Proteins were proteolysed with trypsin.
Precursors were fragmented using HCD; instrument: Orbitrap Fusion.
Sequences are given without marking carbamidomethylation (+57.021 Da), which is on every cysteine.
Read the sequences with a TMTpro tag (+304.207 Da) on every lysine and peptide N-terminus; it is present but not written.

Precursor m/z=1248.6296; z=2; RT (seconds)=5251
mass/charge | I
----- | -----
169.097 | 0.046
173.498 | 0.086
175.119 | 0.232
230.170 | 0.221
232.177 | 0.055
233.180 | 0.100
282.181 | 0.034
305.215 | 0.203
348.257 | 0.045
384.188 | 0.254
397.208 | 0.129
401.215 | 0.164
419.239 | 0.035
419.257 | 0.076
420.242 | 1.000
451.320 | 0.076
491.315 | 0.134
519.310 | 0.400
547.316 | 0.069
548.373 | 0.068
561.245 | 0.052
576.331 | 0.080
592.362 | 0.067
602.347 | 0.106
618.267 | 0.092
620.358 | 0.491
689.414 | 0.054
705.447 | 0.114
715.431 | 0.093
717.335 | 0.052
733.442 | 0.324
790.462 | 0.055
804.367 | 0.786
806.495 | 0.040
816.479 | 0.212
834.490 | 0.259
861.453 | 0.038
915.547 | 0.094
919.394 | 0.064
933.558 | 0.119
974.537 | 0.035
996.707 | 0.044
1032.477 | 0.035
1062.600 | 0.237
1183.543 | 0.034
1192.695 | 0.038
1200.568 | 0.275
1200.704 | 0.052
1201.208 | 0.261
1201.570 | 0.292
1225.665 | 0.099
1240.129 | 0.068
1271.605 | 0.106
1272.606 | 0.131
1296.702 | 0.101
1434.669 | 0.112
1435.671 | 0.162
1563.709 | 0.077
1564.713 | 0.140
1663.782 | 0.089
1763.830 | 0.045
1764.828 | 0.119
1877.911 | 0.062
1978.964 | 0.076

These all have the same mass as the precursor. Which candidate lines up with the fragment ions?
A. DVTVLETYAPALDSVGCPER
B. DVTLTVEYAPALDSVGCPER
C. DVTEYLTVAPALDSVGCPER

B
Matched b and y ion counts: 17 for A, 22 for B and 15 for C.

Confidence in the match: 0.99
Ion assignments:
420.242 → b(1)
804.367 → y(7)
620.358 → b(3)
519.310 → b(2)
733.442 → b(4)
1201.570 → y(11) iso1
1200.568 → y(11)
834.490 → b(5)
384.188 → y(3)-NH3
1062.600 → b(7)
175.119 → y(1)
816.479 → b(5)-H2O
305.215 → tag ion
401.215 → y(3)
1435.671 → y(13) iso1
1564.713 → y(14) iso1
491.315 → a(2)
1272.606 → y(12) iso1
397.208 → internal PALD
933.558 → b(6)
705.447 → a(4)
1434.669 → y(13)
1271.605 → y(12)
602.347 → b(3)-H2O
1296.702 → b(9)
1225.665 → b(8)
915.547 → b(6)-H2O
715.431 → b(4)-H2O
618.267 → y(5)
1563.709 → y(14)
1240.129 → parent-NH3²⁺
592.362 → a(3)
919.394 → y(8)
717.335 → y(6)
561.245 → y(4)
169.097 → internal AP
1763.830 → y(16)
806.495 → a(5)
1032.477 → y(9)
282.181 → internal PAL
1183.543 → y(11)-NH3